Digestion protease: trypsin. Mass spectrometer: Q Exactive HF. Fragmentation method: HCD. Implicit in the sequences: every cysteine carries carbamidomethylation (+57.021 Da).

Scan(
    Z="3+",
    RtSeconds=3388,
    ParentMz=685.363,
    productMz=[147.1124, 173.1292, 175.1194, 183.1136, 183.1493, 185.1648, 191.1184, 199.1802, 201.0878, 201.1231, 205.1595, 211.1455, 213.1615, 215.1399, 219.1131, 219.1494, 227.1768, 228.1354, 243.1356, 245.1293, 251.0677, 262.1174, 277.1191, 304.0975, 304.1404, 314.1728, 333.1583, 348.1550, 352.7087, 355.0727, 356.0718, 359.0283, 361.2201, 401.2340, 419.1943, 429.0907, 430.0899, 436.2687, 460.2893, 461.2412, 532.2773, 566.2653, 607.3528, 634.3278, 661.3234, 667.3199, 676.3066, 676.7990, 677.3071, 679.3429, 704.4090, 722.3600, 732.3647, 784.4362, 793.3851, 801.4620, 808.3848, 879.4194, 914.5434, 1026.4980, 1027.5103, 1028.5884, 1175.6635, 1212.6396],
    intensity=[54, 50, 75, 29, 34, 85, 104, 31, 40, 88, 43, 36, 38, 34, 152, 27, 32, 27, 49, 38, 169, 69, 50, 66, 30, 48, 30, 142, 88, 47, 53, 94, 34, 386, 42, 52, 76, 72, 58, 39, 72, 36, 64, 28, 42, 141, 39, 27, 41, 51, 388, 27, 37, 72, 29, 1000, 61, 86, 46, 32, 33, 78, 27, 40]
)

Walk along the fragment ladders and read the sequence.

Precursor m/z = 685.363, charge = 3+, neutral mass = 2053.067 Da.

y series read C-terminus first; origin at water plus a proton (19.018):
y1 175.1194: +156.1016 = R
y3 361.2201: +186.1007 = a gap that may be S + V (this step gives no order)
y4 460.2893: +99.0692 = V
y5 607.3528: +147.0635 = F
y6 704.4090: +97.0562 = P
y7 801.4620: +97.0530 = P
y8 914.5434: +113.0814 = L/I
y9 1028.5884: +114.0450 = N
y10 1175.6635: +147.0751 = F
Remaining mass between the last y ion and MH+: 878.41 = an unread stretch

Series: b; read from: N-terminus; start: a proton (1.007):
b2 219.1131: +218.1058 = a gap that may be A + F (this step gives no order)
b3 348.1550: +129.0419 = E
b4 461.2412: +113.0862 = L/I
b5 532.2773: +71.0361 = A
b6 679.3429: +147.0656 = F
b7 808.3848: +129.0419 = E
b8 879.4194: +71.0346 = A
b9 1026.4980: +147.0786 = F

From these steps alone: {218.1058}ELAFEAFNLPPFV{186.1007}R. I and L are not distinguished.

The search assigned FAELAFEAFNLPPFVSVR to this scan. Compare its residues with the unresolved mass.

The gap of 218.1058 is FA, calculated 218.106.
The gap of 186.1007 is SV, calculated 186.100.
Whole peptide: calculated 2053.067 Da, measured 2053.067.

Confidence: high, 99%
What each peak is: 175.1194 y1, 183.1493 int LP-CO, 191.1184 a2, 201.0878 int AE, 211.1455 int LP, 215.1399 int EL-CO, 219.1131 b2, 228.1354 int NL, 243.1356 int EL, 245.1293 int PF, 262.1174 int FN, 277.1191 int FE, 314.1728 int AEL, 333.1583 int AFN, 348.1550 b3, 352.7087 y6++, 361.2201 y3, 401.2340 y7++, 419.1943 int AFEA, 460.2893 y4, 461.2412 b4, 532.2773 b5, 607.3528 y5, 679.3429 b6, 704.4090 y6, 784.4362 y7-NH3, 801.4620 y7, 808.3848 b7, 879.4194 b8, 914.5434 y8, 1026.4980 b9, 1027.5103 b9 isotope, 1028.5884 y9, 1175.6635 y10